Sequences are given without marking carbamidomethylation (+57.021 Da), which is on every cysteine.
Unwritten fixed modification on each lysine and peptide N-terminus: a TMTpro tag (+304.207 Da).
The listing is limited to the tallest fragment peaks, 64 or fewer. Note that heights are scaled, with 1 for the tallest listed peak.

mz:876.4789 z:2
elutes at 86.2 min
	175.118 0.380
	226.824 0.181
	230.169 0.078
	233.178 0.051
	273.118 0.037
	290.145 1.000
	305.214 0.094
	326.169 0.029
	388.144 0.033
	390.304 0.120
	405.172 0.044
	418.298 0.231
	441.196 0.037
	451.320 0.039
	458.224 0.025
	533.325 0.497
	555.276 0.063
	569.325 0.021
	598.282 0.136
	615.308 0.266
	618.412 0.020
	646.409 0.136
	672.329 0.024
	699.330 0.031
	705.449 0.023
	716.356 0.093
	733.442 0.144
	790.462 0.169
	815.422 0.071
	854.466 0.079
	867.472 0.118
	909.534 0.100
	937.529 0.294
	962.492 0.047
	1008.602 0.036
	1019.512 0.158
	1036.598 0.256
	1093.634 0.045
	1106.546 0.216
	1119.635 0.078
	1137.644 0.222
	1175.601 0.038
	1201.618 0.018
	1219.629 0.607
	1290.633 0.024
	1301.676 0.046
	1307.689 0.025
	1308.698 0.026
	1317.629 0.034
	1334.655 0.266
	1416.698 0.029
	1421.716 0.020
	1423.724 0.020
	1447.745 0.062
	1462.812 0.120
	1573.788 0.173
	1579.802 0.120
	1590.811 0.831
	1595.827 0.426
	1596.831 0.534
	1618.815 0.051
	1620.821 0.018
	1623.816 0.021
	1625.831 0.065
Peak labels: 175.118 [y1] | 290.145 [y2] | 405.172 [y3] | 615.308 [y5] | 716.356 [y6] | 815.422 [y7] | 962.492 [y8] | 1019.512 [y9] | 1106.546 [y10] | 1219.629 [y11] | 1334.655 [y12] | 418.298 [b1] | 533.325 [b2] | 646.409 [b3] | 733.442 [b4] | 790.462 [b5] | 937.529 [b6] | 1036.598 [b7] | 1137.644 [b8] | 1462.812 [b11] | 273.118 [y2-NH3] | 388.144 [y3-NH3] | 598.282 [y5-NH3] | 699.330 [y6-NH3] | 1201.618 [y11-H2O] | 1317.629 [y12-NH3] | 1119.635 [b8-H2O] | 390.304 [a1] | 618.412 [a3] | 705.449 [a4] | 909.534 [a6] | 1008.602 [a7] | 867.472 [p-H2O 2+] | 326.169 [PLD internal] | 441.196 [PLDD internal] | 305.214 [tag ion]
Rank 1: LDLSGFVTPLDDR
ID confidence: almost certain
PTMs: only the fixed ones; Precursor mass error: +0.4 ppm; Explained intensity: 66%; Bonds covered: 11 of 12; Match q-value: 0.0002; Taxon: Bdellovibrio bacteriovorus

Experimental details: The sample was taken from Bdellovibrio bacteriovorus HD100. Cell pellets boiled in SDS/DTT, SP3 cleanup, trypsin digestion, TMTpro 18-plex labelling with pooled reference, high-pH reversed-phase prefractionation into 9 pools, nano-LC C18 DDA on Orbitrap with HCD. Conditions of this sample: strain: HD100 and K-12 MG1655; material: cell pellet; genotype: wild type; medium: Ca/HEPES buffer. Proteins were proteolysed with trypsin. The data come from Orbitrap Fusion Lumos.